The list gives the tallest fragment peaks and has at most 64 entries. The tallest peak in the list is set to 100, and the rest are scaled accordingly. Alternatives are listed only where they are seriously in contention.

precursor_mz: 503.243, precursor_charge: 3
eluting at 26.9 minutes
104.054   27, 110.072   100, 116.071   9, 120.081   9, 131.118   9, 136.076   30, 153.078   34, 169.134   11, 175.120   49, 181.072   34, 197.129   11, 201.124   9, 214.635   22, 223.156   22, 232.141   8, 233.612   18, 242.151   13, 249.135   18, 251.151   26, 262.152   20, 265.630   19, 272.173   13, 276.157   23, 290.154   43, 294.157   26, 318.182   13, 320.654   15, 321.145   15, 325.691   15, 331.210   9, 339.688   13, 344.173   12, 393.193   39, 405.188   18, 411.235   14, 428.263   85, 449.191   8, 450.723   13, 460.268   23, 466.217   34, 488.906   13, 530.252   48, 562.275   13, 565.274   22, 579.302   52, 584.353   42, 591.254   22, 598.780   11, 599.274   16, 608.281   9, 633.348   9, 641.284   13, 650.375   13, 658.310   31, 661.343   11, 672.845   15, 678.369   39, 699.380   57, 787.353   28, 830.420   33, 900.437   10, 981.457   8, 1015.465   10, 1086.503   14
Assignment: (carb)-HLQADIEQHMSR
ID confidence: strong, 85%
Mods: carbamylation on the N-terminus
Molecular formula: C61H98N22O21S
Matched intensity: 43%
Backbone bonds with an ion: 11 of 11
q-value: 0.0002
From protein: Putative (Glutamate-ammonia-ligase) adenylyltransferase, subunit A (Modular protein) (NITINOP_1785, A0A0S4KUA4)
Residues: 734-745
Observed mass: 1506.707 Da
Matched peaks: {"110.072": "imm(H)", "175.120": "y1", "530.252": "y4", "393.193": "y3", "181.072": "b1", "153.078": "a1", "658.310": "y5", "787.353": "y6", "104.054": "imm(M)", "294.157": "b2", "591.254": "b5-NH3", "262.152": "y2", "265.630": "y4(2+)", "405.188": "b3-NH3", "599.274": "y10-NH3(2+)", "320.654": "y5-H2O(2+)", "321.145": "y5-NH3(2+)", "1086.503": "y9", "641.284": "y5-NH3", "242.151": "int LQ", "450.723": "y7(2+)", "598.780": "y10-H2O(2+)", "1015.465": "y8", "900.437": "y7", "608.281": "b5"}

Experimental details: The biological material was derived from Candidatus Nitrospira inopinata. For digestion, trypsin was used. Mass spectrometer: Q Exactive HF. Fragmentation method: HCD.